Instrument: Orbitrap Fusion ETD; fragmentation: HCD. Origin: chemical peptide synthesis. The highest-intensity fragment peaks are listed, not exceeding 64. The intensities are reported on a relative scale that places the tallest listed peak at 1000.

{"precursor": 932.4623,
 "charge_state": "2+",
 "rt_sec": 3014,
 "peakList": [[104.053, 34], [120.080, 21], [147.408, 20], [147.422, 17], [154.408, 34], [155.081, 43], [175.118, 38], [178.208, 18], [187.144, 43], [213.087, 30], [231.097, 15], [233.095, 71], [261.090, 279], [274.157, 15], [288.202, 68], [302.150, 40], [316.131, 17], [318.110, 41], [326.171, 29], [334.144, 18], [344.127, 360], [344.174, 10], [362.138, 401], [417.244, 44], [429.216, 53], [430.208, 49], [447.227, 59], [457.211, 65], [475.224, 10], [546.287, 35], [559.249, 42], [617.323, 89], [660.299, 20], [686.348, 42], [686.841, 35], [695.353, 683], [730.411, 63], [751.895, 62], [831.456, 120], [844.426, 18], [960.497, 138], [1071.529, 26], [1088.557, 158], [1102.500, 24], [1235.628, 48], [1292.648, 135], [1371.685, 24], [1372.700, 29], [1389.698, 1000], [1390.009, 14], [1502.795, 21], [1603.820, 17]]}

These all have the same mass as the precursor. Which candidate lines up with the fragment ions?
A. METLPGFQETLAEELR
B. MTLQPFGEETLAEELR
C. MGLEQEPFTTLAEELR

METLPGFQETLAEELR, labeled A. How many b and y ions match? 19 for A, 9 for B and 9 for C.

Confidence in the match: 0.99
Assignments: 104.053 -> Imm-M | 120.080 -> Imm-F | 155.081 -> PG internal | 175.118 -> y(1) | 213.087 -> ET-H2O internal | 231.097 -> ET internal | 233.095 -> a(2) | 261.090 -> b(2) | 288.202 -> y(2) | 302.150 -> PGF internal | 334.144 -> a(3) | 344.127 -> b(3)-H2O | 362.138 -> b(3) | 417.244 -> y(3) | 430.208 -> PGFQ internal | 447.227 -> a(4) | 457.211 -> b(4)-H2O | 475.224 -> b(4) | 546.287 -> y(4) | 559.249 -> PGFQE internal | 617.323 -> y(5) | 660.299 -> PGFQET internal | 686.348 -> y(12)-H2O²⁺ | 686.841 -> y(12)-NH3²⁺ | 695.353 -> y(12)²⁺ | 730.411 -> y(6) | 751.895 -> y(13)²⁺ | 831.456 -> y(7) | 960.497 -> y(8) | 1071.529 -> y(9)-NH3 | 1088.557 -> y(9) | 1235.628 -> y(10) | 1292.648 -> y(11) | 1371.685 -> y(12)-H2O | 1372.700 -> y(12)-H2O isotope | 1389.698 -> y(12) | 1502.795 -> y(13) | 1603.820 -> y(14)